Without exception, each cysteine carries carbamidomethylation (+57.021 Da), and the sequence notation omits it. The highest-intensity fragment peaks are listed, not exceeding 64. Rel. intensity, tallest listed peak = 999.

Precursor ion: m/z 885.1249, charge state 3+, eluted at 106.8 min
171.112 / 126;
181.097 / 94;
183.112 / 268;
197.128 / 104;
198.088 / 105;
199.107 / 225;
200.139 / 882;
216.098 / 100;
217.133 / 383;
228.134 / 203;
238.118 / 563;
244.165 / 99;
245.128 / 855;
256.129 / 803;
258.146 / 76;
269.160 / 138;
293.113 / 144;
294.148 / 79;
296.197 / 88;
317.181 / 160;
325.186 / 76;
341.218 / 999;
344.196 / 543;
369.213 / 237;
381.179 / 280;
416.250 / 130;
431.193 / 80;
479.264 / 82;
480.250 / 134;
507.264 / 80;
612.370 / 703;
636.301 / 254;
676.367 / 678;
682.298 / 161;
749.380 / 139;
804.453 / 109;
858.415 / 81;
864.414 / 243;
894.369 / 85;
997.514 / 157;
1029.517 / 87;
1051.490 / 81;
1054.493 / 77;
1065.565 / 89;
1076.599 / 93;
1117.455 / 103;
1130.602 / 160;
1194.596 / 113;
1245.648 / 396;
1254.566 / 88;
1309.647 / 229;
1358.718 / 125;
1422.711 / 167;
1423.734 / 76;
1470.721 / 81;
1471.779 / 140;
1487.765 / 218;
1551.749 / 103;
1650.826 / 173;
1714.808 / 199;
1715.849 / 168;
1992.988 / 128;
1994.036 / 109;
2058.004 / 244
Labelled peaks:
y2	294.148
y3	381.179
y4	480.250
y6	676.367
y7	804.453
y9	1065.565
y10	1194.596
y11	1309.647
y12	1422.711
y13	1551.749
y14	1714.808
y17	2058.004
y17^2	1029.517
b2	228.134
b3	325.186
y3-64	317.181
y4-64	416.250
y6-64	612.370
y11-64	1245.648
y12-64	1358.718
y13-64	1487.765
y14-64	1650.826
y17-64^2	997.514
a2	200.139
int(PTG-18)	238.118
int(PTG)	256.129
int(PVV)	296.197
int(PFV)	344.196
int(LPTG)	369.213
int(PFVYE)	636.301
int(PFVYEL)	749.380
ID: NLPTGIPFVYELDENFKPVVSM[Oxidation]K - very high, 99%
Modifications: oxidation on M22
Matched intensity: 59%
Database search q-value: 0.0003
Peptide ends: one end was not made by the enzyme

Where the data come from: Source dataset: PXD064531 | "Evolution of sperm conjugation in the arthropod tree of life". Sample conditions: organism: Cuerna striata; material: spermatostyles (pooled from several males); extract: SDS-PAGE gel slice, in-gel tryptic digest; fraction: gel slice 4. The proteins underwent trypsin digestion. MS/MS acquired on Orbitrap Fusion Lumos.